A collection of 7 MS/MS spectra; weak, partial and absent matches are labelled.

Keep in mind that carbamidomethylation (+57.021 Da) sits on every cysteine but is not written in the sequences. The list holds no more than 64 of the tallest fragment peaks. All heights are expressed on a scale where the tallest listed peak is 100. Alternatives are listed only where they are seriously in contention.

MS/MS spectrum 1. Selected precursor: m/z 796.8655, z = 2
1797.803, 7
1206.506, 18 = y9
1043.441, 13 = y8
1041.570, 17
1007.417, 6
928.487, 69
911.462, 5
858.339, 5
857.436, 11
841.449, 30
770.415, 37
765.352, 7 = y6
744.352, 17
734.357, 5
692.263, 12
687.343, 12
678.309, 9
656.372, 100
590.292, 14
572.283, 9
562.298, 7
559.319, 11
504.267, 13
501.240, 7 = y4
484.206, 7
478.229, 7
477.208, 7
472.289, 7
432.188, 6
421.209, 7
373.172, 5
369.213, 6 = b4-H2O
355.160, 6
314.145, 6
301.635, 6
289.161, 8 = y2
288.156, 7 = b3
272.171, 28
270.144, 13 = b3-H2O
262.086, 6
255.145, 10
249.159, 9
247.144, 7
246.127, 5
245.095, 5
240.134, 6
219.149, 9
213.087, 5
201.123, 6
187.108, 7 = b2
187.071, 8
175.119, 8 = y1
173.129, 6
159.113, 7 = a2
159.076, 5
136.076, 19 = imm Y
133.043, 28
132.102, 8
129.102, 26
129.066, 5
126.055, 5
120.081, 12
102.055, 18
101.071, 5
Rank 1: SVTVYDYYTPDNR, 0.98
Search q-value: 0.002
Measured neutral mass: 1591.716 Da
Termini: one end was not made by the enzyme

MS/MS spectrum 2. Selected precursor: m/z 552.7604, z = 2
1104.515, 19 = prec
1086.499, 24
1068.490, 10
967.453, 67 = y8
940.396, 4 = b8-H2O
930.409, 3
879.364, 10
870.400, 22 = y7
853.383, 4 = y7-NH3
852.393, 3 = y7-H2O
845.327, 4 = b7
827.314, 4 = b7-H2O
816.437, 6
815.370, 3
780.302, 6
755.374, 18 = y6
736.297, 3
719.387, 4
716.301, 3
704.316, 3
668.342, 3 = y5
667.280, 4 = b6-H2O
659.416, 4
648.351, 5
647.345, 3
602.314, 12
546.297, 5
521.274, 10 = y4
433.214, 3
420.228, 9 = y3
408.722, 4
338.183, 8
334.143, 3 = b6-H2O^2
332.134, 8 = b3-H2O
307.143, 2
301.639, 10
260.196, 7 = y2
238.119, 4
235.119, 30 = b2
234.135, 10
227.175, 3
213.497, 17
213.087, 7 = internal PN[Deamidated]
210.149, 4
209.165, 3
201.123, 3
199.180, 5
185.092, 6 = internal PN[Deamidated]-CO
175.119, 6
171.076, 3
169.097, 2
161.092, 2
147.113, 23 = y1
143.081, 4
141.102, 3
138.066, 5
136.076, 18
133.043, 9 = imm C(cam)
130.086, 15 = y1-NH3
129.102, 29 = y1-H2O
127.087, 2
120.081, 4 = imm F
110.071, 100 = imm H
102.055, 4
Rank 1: HPN[Deamidated]SFTCLK, 0.99
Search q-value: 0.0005
Measured neutral mass: 1103.506 Da

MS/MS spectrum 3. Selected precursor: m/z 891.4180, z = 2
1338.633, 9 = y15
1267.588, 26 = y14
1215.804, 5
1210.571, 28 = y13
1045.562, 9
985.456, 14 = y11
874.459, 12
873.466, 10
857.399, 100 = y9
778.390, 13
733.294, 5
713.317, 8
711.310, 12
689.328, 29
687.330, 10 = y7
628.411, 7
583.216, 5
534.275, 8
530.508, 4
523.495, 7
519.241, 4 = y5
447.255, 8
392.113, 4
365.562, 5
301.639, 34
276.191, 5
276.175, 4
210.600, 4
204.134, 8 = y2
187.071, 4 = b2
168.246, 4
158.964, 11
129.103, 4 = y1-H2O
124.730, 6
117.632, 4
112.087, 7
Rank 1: GEIGSAGPQGAP[Oxidation]GPAGEEGK, 0.40
Measured neutral mass: 1780.821 Da

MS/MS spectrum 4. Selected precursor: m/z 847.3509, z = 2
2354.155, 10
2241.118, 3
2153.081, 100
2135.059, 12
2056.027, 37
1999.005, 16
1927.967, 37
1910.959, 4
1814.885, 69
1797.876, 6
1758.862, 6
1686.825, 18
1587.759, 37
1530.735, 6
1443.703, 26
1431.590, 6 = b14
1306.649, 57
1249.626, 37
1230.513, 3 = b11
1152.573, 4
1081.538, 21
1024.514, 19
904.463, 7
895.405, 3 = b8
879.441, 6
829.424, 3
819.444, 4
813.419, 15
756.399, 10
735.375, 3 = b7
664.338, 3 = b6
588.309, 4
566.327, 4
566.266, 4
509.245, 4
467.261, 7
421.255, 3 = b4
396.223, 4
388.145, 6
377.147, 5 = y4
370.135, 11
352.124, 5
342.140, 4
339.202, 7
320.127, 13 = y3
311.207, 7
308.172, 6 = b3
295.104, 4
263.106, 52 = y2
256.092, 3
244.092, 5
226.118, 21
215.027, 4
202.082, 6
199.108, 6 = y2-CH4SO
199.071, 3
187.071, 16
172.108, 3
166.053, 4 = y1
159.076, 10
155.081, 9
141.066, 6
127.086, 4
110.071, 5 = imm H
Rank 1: LGHIQDACYGDSGGPM[Oxidation], 0.80; else LGHIQDACYGDSGGP[Oxidation]M, 0.10
Too few site-determining ions to place the modification firmly.
Measured neutral mass: 1692.687 Da

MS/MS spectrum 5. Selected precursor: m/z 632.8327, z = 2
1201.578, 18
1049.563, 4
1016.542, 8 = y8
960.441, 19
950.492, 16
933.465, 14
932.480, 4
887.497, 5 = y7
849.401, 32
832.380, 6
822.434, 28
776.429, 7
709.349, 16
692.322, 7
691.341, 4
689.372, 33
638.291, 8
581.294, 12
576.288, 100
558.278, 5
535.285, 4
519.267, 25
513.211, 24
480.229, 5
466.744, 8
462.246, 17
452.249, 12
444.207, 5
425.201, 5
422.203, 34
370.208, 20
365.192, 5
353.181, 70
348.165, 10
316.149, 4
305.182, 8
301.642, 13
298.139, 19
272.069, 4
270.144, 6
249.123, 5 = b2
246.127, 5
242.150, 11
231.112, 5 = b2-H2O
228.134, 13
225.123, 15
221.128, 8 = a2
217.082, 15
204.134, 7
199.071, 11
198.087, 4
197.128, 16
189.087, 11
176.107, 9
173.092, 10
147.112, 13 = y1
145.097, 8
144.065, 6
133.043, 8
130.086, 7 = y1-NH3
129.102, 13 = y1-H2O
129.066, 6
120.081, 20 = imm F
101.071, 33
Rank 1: FTEEITHFIK, 0.70
Measured neutral mass: 1263.651 Da

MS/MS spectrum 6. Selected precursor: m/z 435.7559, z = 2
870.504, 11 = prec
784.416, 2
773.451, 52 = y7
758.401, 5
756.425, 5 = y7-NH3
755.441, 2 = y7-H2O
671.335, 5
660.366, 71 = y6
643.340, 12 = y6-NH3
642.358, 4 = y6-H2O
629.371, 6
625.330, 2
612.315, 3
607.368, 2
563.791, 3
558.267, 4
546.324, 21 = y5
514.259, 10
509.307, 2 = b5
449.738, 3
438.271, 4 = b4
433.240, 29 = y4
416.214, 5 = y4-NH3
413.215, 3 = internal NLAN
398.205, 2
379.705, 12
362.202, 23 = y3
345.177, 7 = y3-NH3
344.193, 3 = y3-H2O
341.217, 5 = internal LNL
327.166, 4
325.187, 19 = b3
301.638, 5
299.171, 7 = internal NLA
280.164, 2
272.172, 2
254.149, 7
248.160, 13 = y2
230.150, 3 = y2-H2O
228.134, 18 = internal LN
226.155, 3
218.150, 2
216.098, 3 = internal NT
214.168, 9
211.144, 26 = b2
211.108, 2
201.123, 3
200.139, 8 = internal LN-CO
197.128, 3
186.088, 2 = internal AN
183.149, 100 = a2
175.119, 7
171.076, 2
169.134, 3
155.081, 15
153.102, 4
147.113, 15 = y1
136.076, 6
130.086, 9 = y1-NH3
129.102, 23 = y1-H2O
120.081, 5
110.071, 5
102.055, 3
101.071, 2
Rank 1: PLNLANTK, 0.99
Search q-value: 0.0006
Measured neutral mass: 869.497 Da

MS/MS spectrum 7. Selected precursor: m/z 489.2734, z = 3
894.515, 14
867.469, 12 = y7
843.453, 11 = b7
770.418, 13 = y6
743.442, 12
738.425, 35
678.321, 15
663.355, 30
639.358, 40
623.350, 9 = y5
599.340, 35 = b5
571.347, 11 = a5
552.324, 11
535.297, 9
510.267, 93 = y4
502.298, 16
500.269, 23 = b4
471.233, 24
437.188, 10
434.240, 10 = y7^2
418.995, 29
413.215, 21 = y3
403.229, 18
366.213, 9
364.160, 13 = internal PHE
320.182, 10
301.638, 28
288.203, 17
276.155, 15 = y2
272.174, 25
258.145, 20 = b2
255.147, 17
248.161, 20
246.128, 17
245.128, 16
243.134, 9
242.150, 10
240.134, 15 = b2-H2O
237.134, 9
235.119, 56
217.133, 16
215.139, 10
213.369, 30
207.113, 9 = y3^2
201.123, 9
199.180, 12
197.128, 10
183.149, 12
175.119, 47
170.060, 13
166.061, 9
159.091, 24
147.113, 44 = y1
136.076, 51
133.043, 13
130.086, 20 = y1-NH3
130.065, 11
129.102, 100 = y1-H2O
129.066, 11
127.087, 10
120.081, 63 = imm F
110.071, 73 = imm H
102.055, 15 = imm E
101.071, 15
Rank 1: KEEIVPFLPHEK, 0.99
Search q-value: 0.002
Measured neutral mass: 1464.798 Da
Termini: one end was not made by the enzyme

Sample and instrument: Sample species: Xenopus laevis. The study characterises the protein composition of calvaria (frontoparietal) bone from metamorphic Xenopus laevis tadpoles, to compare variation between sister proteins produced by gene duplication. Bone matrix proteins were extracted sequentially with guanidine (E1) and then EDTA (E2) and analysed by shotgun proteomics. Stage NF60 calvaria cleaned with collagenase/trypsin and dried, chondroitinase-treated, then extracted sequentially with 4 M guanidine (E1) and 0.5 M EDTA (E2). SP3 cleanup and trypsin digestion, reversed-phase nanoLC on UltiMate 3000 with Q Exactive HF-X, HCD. The peptides result from digestion with trypsin. Which instrument? Q Exactive HF-X. Fragment peaks have been charge-reduced to 1+ wherever their charge could be determined.